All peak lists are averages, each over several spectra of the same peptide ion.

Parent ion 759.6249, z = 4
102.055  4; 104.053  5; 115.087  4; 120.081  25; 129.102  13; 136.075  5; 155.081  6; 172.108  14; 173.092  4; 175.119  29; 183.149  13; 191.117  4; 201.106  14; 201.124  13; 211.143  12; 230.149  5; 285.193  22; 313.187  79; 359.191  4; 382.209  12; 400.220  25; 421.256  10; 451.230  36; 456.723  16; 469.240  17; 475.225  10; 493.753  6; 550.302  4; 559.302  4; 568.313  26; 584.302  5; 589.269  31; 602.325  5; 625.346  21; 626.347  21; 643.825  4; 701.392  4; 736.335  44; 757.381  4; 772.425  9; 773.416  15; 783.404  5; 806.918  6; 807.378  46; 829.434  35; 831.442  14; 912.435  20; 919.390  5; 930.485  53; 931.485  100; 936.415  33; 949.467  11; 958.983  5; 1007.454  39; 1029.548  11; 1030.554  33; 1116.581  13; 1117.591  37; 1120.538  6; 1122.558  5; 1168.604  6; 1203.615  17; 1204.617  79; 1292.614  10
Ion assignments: Imm-E = 102.06; Imm-M = 104.05; Imm-F = 120.08; Imm-Y = 136.08; y1+ = 175.12; b2+ = 230.15; b3+ = 359.19; b9++ = 456.72; y4+ = 475.23; b6+ = 584.30; y5+ = 589.27; int PLYLD = 602.33; int PLYLDV = 701.39; y6+ = 736.34; b14++ = 757.38; b8+ = 783.40; b15++ = 806.92; y7+ = 807.38; b9+ = 912.44; y8-NH3+ = 919.39; y8+ = 936.42; b18-H2O++ = 949.47; y9+ = 1007.45; y10+ = 1120.54; y12+ = 1292.61
Matches:
* TKEPGAQAEPLYLDVMTALAEAFNNGER | secure
Theoretical neutral mass: 3034.4706 Da
Cleavages seen: 16 of 27
From protein: Probable pyruvate-flavodoxin oxidoreductase (ydbK, P52647)
Position in protein: 326-353
Taxon: Escherichia coli

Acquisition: Derived from Escherichia coli. Fragmentation type: HCD.